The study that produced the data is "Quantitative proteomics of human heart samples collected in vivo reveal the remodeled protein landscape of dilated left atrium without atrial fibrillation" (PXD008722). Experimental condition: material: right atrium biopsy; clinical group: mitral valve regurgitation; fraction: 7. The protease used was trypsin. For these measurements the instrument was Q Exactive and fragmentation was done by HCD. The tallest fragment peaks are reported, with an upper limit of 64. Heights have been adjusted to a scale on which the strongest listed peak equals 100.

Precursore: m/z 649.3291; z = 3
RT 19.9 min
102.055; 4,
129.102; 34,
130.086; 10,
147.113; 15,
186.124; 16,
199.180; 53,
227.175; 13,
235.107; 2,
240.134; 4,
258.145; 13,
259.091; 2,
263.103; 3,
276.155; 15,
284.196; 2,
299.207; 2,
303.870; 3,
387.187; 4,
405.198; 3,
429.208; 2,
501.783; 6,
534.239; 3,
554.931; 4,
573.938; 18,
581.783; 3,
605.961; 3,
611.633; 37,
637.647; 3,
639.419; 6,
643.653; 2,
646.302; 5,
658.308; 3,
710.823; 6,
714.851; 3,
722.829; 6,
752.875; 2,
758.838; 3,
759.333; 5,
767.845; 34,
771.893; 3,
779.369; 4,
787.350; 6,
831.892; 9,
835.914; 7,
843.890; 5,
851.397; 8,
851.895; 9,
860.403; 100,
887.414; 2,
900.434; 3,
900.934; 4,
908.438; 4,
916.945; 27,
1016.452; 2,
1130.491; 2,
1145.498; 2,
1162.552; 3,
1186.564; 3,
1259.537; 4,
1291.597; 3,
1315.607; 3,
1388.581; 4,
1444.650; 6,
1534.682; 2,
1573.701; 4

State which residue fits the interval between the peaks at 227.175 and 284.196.
Subtraction gives 57.021, which matches the residue mass of glycine (G) (57.021).

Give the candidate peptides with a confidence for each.
- ILGKNEETLREEEEEK, probability 99%

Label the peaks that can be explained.
- 860.40: y14^2+
- 199.18: a2
- 611.63: y15^3+
- 767.85: y12^2+
- 129.10: y1-18
- 916.95: y15^2+
- 573.94: y14^3+
- 186.12: internal GK
- 276.16: y2
- 147.11: y1
- 227.18: b2
- 258.15: y2-18
- 130.09: y1-17
- 831.89: y13^2+
- 851.90: y14-17^2+
- 851.40: y14-18^2+
- 835.91: b14^2+
- 710.82: y11^2+
- 759.33: y12-17^2+
- 646.30: y10^2+
- 908.44: y15-17^2+
- 554.93: y13^3+
- 387.19: y3-18
- 102.06: Imm-E
- 900.93: b15^2+ isotope
- 405.20: y3
- 581.78: y9^2+
- 758.84: y12-18^2+
- 900.43: b15^2+
- 534.24: y4
- 1162.55: y9
- 1291.60: y10
- 1534.68: y12
- 284.20: b3
- 299.21: internal LGK
- 429.21: internal GKNE
- 643.65: p-17^3+
- 259.09: internal EE